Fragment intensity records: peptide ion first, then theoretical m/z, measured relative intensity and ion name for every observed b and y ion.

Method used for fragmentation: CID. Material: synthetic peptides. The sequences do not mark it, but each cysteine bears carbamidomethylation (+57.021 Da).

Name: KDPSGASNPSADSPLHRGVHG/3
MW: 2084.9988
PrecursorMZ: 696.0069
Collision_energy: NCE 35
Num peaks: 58
213.098 2 y(2)+
243.121 1 b(5)++
244.129 3 b(2)+
263.148 1 y(5)++
312.167 1 y(3)+
322.156 1 b(7)++
331.678 1 y(6)++
341.182 1 b(3)+
369.188 1 y(4)+
379.177 1 b(8)++
388.220 1 y(7)++
427.704 1 b(9)++
428.214 2 b(4)+
436.746 3 y(8)++
485.235 1 b(5)+
525.289 2 y(5)+
537.776 1 y(10)++
556.273 1 b(6)+
564.252 1 b(12)++
573.294 1 y(11)++
607.768 2 b(13)++
616.810 1 y(12)++
643.305 2 b(7)+
656.294 3 b(14)++
662.348 4 y(6)+
665.337 10 y(13)++
712.836 1 b(15)++
722.358 2 y(14)++
757.348 3 b(8)+
765.874 7 y(15)++
775.432 1 y(7)+
781.366 1 b(16)++
801.393 4 y(16)++
829.903 12 y(17)++
854.400 1 b(9)+
859.416 2 b(17)++
872.485 5 y(8)+
873.419 14 y(18)++
887.927 1 b(18)++
921.946 100 y(19)++
937.461 14 b(19)++
941.432 1 b(10)+
959.517 5 y(9)+
979.459 26 y(20)++
1012.469 1 b(11)+
1074.544 1 y(10)+
1127.496 7 b(12)+
1145.581 1 y(11)+
1214.528 1 b(13)+
1232.613 1 y(12)+
1311.581 1 b(14)+
1329.666 1 y(13)+
1424.665 1 b(15)+
1443.709 1 y(14)+
1530.741 1 y(15)+
1601.778 1 y(16)+
1658.799 1 y(17)+
1745.831 1 y(18)+

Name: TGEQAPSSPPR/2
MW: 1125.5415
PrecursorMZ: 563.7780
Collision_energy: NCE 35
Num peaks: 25
159.076 1 b(2)+
175.119 1 y(1)+
272.148 1 y(5)++
272.172 1 y(2)+
288.119 7 b(3)+
320.674 2 y(6)++
356.193 1 y(7)++
369.224 27 y(3)+
416.178 9 b(4)+
420.222 2 y(8)++
456.257 4 y(4)+
484.743 3 y(9)++
487.215 40 b(5)+
513.254 1 y(10)++
543.289 3 y(5)+
584.267 1 b(6)+
640.341 100 y(6)+
671.299 2 b(7)+
711.378 23 y(7)+
758.332 13 b(8)+
839.437 9 y(8)+
855.384 1 b(9)+
952.437 1 b(10)+
968.480 1 y(9)+
1025.501 1 y(10)+

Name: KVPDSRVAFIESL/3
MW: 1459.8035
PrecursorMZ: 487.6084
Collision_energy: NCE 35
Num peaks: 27
132.102 1 y(1)+
163.115 1 b(3)++
219.134 17 y(2)+
228.171 2 b(2)+
264.145 1 b(5)++
325.223 1 b(3)+
342.195 1 b(6)++
348.177 6 y(3)+
391.730 1 b(7)++
427.248 4 b(8)++
440.250 15 b(4)+
461.261 3 y(4)+
500.782 11 b(9)++
511.287 3 y(9)++
527.282 1 b(5)+
557.324 29 b(10)++
608.329 10 y(5)+
617.327 1 y(11)++
621.846 65 b(11)++
665.362 100 b(12)++
679.366 1 y(6)+
683.383 1 b(6)+
778.435 1 y(7)+
782.452 1 b(7)+
853.489 1 b(8)+
1000.557 1 b(9)+
1021.568 1 y(9)+

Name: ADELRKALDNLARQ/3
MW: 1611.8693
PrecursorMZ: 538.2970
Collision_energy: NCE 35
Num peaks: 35
187.071 11 b(2)+
244.153 1 y(4)++
301.174 1 y(5)++
303.178 8 y(2)+
316.114 8 b(3)+
357.201 5 b(6)++
374.215 69 y(3)+
392.719 19 b(7)++
415.230 2 y(7)++
429.198 2 b(4)+
449.261 20 b(8)++
450.749 5 y(8)++
487.299 42 y(4)+
506.775 86 b(9)++
514.796 36 y(9)++
563.796 14 b(10)++
585.299 14 b(5)+
592.847 13 y(10)++
601.342 100 y(5)+
620.338 13 b(11)++
649.389 38 y(11)++
655.857 4 b(12)++
713.394 46 b(6)+
713.910 46 y(12)++
716.369 55 y(6)+
733.907 28 b(13)++
771.423 17 y(13)++
784.431 6 b(7)+
829.453 16 y(7)+
897.515 4 b(8)+
900.490 4 y(8)+
1012.542 4 b(9)+
1028.585 1 y(9)+
1126.585 1 b(10)+
1310.706 1 b(12)+

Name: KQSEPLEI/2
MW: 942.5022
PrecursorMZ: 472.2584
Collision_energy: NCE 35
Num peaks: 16
132.102 1 y(1)+
237.121 1 b(4)++
257.161 2 b(2)+
261.145 14 y(2)+
285.648 1 b(5)++
342.190 5 b(6)++
344.193 3 b(3)+
374.229 2 y(3)+
406.711 93 b(7)++
473.235 1 b(4)+
570.288 4 b(5)+
600.324 2 y(5)+
683.372 46 b(6)+
687.356 2 y(6)+
812.415 100 b(7)+
815.415 1 y(7)+

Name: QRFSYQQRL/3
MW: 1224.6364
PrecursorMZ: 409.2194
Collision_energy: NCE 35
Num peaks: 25
132.102 7 y(1)+
143.087 1 b(2)++
208.634 2 y(3)++
216.621 1 b(3)++
260.137 4 b(4)++
272.664 20 y(4)++
285.167 7 b(2)+
288.203 12 y(2)+
341.669 31 b(5)++
354.195 17 y(5)++
397.711 100 y(6)++
405.698 1 b(6)++
416.262 82 y(3)+
432.235 3 b(3)+
469.728 5 b(7)++
471.246 9 y(7)++
519.267 61 b(4)+
544.320 66 y(4)+
547.778 21 b(8)++
549.296 5 y(8)++
682.331 18 b(5)+
707.383 3 y(5)+
794.416 1 y(6)+
810.389 1 b(6)+
941.484 1 y(7)+